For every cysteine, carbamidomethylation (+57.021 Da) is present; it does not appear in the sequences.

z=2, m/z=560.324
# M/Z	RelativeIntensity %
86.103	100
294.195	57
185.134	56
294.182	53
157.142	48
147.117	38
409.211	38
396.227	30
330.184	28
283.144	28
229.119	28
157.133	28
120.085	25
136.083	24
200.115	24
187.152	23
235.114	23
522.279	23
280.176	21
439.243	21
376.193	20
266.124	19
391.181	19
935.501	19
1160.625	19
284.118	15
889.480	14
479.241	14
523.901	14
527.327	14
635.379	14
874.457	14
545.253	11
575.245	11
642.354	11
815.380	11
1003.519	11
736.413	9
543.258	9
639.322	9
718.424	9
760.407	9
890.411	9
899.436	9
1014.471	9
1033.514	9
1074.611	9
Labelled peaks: y_1 at 147.117; a_2 at 157.133; b_2 at 185.134; y_2 at 294.182; internal LDF at 376.193; y_3 at 409.211; y_4 at 522.279; y_5 at 635.379; y_6-H2O at 718.424; y_6 at 736.413; y_8 at 935.501
ID: ALAQTILDFK
How sure: confident, 99%
Calculated mass: 1118.6336 Da; Bond coverage: 7 of 9; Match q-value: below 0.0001; Precursor neutral mass: 1118.633 Da; Order taken from the database: A1-L2, A3-Q4

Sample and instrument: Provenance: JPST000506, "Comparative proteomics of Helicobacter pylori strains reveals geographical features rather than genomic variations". Sample details: organism: Helicobacter pylori. Digestion was done with trypsin.